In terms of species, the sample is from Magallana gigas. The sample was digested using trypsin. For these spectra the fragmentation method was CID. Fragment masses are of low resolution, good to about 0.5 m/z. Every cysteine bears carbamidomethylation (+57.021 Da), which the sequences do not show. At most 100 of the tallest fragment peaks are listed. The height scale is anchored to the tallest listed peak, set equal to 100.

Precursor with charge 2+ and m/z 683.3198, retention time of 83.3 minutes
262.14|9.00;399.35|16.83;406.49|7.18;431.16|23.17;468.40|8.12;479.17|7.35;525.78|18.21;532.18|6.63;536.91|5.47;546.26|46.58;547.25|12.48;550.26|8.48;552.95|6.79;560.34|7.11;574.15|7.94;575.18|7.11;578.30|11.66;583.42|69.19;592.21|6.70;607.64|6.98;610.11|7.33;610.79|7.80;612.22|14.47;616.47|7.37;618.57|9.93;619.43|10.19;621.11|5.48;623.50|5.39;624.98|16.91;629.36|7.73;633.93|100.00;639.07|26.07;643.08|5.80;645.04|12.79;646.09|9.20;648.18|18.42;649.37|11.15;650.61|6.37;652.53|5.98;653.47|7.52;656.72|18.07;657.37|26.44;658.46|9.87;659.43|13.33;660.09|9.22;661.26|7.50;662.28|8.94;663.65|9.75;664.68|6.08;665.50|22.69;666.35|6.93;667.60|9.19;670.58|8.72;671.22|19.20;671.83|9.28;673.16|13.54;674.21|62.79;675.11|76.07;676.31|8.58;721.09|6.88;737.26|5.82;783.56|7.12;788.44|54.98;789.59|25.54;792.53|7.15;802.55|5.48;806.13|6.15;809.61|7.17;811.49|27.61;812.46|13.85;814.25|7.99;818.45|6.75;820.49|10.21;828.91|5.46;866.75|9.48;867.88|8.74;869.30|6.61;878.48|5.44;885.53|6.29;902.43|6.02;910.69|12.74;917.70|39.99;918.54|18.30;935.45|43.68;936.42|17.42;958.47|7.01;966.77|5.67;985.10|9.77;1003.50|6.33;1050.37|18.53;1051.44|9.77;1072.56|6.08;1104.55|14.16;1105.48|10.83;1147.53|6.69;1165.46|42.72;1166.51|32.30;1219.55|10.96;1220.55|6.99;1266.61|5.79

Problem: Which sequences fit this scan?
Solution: VTDDFLEFHDK 0.99

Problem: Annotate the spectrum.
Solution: y(2) = 262.14 | y(3) = 399.35 | b(4) = 431.16 | y(7)^2 = 468.40 | y(8)^2 = 525.78 | y(4) = 546.26 | y(4) isotope = 547.25 | b(5)-18 = 560.34 | b(5) = 578.30 | y(9)^2 = 583.42 | y(10)^2 = 633.93 | y(5)-18 = 657.37 | y(5)-18 isotope = 658.46 | b(6)-18 = 673.16 | precursor-18^2 = 674.21 | y(5) = 675.11 | y(5) isotope = 676.31 | y(6) = 788.44 | y(6) isotope = 789.59 | b(7) = 820.49 | y(7) = 935.45 | y(7) isotope = 936.42 | y(8) = 1050.37 | y(8) isotope = 1051.44 | b(9) = 1104.55 | b(9) isotope = 1105.48 | y(9)-18 = 1147.53 | y(9) = 1165.46 | y(9) isotope = 1166.51 | b(10) = 1219.55 | b(10) isotope = 1220.55 | y(10) = 1266.61

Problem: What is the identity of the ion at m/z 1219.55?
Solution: mz=1219.55; ion=b(10); description=the first 10 residues (VTDDFLEFHD), charge 1+

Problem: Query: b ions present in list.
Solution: b4, b5, b7, b9 and b10.

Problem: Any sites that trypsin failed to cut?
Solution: Zero missed sites.